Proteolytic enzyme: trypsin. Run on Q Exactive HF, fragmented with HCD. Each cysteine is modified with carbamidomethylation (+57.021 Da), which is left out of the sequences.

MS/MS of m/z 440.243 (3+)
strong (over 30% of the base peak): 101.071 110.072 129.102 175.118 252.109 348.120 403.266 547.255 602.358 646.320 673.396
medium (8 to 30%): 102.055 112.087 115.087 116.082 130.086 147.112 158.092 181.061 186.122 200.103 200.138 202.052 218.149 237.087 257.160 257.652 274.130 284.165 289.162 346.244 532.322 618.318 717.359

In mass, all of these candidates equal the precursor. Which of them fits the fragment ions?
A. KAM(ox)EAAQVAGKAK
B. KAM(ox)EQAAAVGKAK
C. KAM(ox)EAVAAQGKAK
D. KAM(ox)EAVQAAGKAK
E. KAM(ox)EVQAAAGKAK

Option C. Match counts for b and y ions: 7 for A, 5 for B, 11 for C, 9 for D and 5 for E.

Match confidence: almost certain
What each peak is: 129.10 y1-H2O, 403.27 y4, 646.32 b6, 673.40 y7, 602.36 y6, 547.26 b5, 101.07 immonium Q, 348.12 int. AM(ox)E, 147.11 y1, 218.15 y2, 186.12 int. GK, 274.13 b5++, 717.36 b7, 257.16 int. GKA, 346.24 y3, 200.10 int. AQ, 200.14 b2, 130.09 y1-NH3, 102.06 immonium E, 257.65 y5-NH3++